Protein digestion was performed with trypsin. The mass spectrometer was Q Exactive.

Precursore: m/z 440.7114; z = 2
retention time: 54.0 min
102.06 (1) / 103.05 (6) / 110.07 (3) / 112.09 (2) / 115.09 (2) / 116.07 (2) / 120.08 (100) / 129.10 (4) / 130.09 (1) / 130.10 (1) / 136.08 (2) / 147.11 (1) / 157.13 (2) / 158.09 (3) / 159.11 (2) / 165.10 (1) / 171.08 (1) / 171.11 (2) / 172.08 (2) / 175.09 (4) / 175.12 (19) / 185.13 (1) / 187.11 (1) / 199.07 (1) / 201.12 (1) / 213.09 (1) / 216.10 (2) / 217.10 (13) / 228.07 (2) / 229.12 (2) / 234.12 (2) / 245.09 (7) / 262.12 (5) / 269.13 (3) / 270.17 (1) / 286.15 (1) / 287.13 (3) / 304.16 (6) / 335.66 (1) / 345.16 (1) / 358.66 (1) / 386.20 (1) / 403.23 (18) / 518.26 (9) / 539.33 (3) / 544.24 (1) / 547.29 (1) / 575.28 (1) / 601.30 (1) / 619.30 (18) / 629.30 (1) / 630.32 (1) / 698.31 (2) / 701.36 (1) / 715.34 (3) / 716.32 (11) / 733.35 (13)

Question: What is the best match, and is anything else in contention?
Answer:
1. FNTDVER (almost certain, 99%)

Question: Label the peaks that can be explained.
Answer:
ion	m/z
immonium E	102.06
immonium R-NH3	112.09
immonium F	120.08
y1-NH3	158.09
y1	175.12
int(VE-CO)	201.12
int(NT)	216.10
int(VE)	229.12
a2	234.12
b2-NH3	245.09
b2	262.12
y2-H2O	286.15
y2-NH3	287.13
y2	304.16
b3-H2O	345.16
y6-NH3^2	358.66
y3-NH3	386.20
y3	403.23
y4	518.26
y5-H2O	601.30
y5	619.30
y6-H2O	715.34
y6-NH3	716.32
y6	733.35

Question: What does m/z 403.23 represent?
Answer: Ion y3 is the peak at m/z 403.23: the last 3 residues (VER), charge 1+.

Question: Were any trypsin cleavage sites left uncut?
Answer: It has none.

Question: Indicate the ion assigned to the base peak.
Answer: m/z 120.08 represents immonium F, namely the immonium ion of phenylalanine.